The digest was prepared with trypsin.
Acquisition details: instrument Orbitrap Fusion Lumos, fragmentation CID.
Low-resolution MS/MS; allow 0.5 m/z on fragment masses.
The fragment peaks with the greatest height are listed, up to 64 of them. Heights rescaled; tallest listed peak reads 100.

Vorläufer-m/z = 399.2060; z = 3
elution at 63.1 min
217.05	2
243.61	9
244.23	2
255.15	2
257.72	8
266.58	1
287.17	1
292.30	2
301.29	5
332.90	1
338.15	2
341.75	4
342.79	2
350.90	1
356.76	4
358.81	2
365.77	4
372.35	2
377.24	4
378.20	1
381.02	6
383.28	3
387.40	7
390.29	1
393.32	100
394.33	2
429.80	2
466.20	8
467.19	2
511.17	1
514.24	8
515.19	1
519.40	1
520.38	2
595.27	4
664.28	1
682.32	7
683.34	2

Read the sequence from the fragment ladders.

The precursor at m/z 399.2060 with charge 3+ has a neutral mass of 1194.596 Da.

Reading the y ions from the C-terminus, with water plus a proton (19.018) as the start:
y2 338.15: +319.13 = possibly R + Y
y3 466.20: +128.05 = Q
y4 595.27: +129.07 = E
y5 682.32: +87.05 = S
MH+ - last y ion: 513.28 = possibly F + H, or H + M(+15.99), or Q + R, after taking off the terminal +229.16

b ions, from the N-terminus, starting at a proton (1.007):
b1 377.24: +376.23 = F with the terminal +229.16
b2 514.24: +137.00 = H

Together the steps give (+229.16)-FHSEQ[gap 319.13], with each open stretch written as its mass.

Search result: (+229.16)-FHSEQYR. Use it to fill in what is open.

Gap 319.13 -> YR (319.164)
Whole peptide: calculated 1194.598 Da, measured 1194.596.

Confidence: 99%
What each peak is: parent-H2O^3+ 393.32; y3 466.20; b2^2+ 257.72; b2 514.24; y5 682.32; b3^2+ 301.29; b4^2+ 365.77; b4-H2O^2+ 356.76; y5^2+ 341.75; b1 377.24; y4 595.27; b5^2+ 429.80; y2 338.15; y3 iso1 467.19; y5 iso1 683.34; b2 iso1 515.19